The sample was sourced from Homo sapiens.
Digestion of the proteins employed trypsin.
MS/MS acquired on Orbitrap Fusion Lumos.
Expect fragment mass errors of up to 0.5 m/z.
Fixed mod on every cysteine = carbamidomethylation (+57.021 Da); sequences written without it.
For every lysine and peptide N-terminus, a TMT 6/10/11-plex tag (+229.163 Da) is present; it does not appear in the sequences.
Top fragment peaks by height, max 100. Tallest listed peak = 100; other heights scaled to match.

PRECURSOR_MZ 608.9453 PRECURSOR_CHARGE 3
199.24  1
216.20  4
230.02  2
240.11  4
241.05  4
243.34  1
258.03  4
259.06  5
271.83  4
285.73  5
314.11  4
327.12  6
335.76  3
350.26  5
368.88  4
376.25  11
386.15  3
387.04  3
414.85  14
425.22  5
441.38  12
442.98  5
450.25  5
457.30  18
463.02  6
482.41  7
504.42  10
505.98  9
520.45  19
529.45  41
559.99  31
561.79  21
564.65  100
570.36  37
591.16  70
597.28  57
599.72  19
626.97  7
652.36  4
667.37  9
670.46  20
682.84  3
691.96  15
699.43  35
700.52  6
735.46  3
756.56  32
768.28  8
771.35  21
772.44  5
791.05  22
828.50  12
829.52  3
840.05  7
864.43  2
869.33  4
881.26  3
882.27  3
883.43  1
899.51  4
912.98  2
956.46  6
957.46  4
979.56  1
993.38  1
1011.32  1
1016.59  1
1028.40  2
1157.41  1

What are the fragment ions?
314.11 -> y2 +S(ph)Q, 667.37 -> y5 +SHE, 768.28 -> y6 +T, 869.33 -> y7 +T, 457.30 -> b2 +QV, 570.36 -> b3 +I, 699.43 -> b4 +E, 828.50 -> b5 +E, 414.85 -> b5^2+, 956.46 -> b6 +Q, 529.45 -> b7^2+ +T, 691.96 -> b10^2+ +TSH, 756.56 -> b11^2+ +E, 840.05 -> b12^2+ +S(ph), 216.20 -> y2-H3PO4, 425.22 -> y3-H2O, 335.76 -> y6-H3PO4^2+, 771.35 -> y7-H3PO4, 386.15 -> y7-H3PO4^2+, 450.25 -> y8-H3PO4^2+, 1028.40 -> y9-H3PO4, 1157.41 -> y10-H3PO4, 520.45 -> b7-H2O^2+, 682.84 -> b10-H2O^2+, 791.05 -> b12-H3PO4^2+, 700.52 -> b4 13C, 772.44 -> y7-H3PO4 13C, 829.52 -> b5 13C, 957.46 -> b6 13C

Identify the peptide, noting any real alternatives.
QVIEEQTTSHES(ph)Q
Confidence: 98%

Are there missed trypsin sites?
No site was missed.

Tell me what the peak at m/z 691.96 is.
That peak, m/z 691.96, is b10^2+: the first 10 residues (QVIEEQTTSH), charge 2+.

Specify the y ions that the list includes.
y2, y5, y6 and y7.

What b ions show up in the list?
b2, b3, b4, b5, b6, b7, b10, b11 and b12.